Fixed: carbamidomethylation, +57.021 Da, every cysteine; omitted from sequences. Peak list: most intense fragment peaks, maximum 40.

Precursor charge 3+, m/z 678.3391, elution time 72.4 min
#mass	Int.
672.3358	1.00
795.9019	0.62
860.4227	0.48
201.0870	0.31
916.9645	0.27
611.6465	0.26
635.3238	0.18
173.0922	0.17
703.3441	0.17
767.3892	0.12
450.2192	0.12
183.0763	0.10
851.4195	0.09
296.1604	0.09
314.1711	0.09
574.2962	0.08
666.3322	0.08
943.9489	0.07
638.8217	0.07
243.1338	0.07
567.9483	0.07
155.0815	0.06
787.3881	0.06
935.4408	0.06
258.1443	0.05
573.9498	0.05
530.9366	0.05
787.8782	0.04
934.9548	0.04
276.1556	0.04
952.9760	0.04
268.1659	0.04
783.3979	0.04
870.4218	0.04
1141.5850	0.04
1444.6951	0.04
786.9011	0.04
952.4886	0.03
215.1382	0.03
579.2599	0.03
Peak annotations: y2 +EK at 276.16; y4 +SS at 450.22; y5 +E at 579.26; y10^2 at 574.30; y11^2 +E at 638.82; y12^2 +E at 703.34; y13^2 +K at 767.39; y14^2 +G at 795.90; y15^2 +E at 860.42; y15^3 at 573.95; y16^2 +L at 916.96; y16^3 at 611.65; y17^2 +A at 952.49; y17^3 at 635.32; b2 +EA at 201.09; b3 +L at 314.17; b17^2 at 943.95; y2-H2O at 258.14; y14-H2O^2 at 786.90; y14-NH3^2 at 787.39; y15-H2O^2 at 851.42; b2-H2O at 183.08; b3-H2O at 296.16; b14-H2O^2 at 783.40; b16-H2O^2 at 870.42; b17-H2O^2 at 934.95; b17-NH3^2 at 935.44; a2 at 173.09; precursor-H2O^3 at 672.34; internal LE-CO at 215.14; internal LE at 243.13
Best candidate: EALEGKEEALREVESSEK [very high, 99%]
Modifications: none; Formula: C84H141N23O35; Calculated mass: 2031.9960 Da; Precursor error: -0.3 ppm; Matched intensity: 92%; Cleavages seen: 12 of 17; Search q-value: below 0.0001; Protein match: 5-methyltetrahydropteroyltriglutamate--homocysteine methyltransferase (metE, O67606); Residues: 366-383

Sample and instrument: The sample under study is from Aquifex aeolicus. Recorded for this sample: strain: VF5; material: cells; medium: SME mineral medium with H2/CO2 and thiosulfate; time: late exponential phase; extract: soluble fraction. Digested with trypsin. Spectra were recorded on Q Exactive using HCD fragmentation.